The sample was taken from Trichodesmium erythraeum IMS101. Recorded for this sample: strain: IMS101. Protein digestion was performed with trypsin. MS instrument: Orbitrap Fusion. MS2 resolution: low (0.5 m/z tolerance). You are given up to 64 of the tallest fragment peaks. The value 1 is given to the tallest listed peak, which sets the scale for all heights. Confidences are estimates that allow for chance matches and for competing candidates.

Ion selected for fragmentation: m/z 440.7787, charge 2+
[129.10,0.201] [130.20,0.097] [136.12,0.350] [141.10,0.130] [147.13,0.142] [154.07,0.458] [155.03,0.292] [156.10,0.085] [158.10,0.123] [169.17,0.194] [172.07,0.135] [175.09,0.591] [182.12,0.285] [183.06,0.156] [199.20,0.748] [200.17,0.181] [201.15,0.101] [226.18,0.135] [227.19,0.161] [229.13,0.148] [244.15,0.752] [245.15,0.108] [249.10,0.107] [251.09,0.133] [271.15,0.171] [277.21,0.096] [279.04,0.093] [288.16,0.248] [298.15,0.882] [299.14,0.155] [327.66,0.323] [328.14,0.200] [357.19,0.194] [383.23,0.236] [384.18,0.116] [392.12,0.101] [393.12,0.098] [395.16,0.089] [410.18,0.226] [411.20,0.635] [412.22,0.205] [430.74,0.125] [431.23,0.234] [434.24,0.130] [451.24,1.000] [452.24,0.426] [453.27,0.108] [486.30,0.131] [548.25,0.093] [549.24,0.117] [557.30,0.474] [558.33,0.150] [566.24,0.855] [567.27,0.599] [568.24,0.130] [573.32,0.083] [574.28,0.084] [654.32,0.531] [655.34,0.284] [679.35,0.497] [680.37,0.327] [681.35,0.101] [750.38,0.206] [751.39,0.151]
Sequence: ILPAELPK - 99%
Mods: none
Calculated mass: 879.5430 Da
Mass error: -0.1 ppm
Share of listed intensity explained: 26%
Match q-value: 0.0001
Protein match: DUF6603 domain-containing protein (Tery_1092, Q116W6)
Residues: 1007-1014
Order taken from the database: none
Peak annotations: y1-18 129.10 | y1 147.13 | a2 199.20 | y2-18 226.18 | b2 227.19 | y2 244.15 | y6^2 327.66 | y3 357.19 | b4 395.16 | y4 486.30 | y5 557.30 | y5 iso1 558.33 | y6 654.32 | y6 iso1 655.34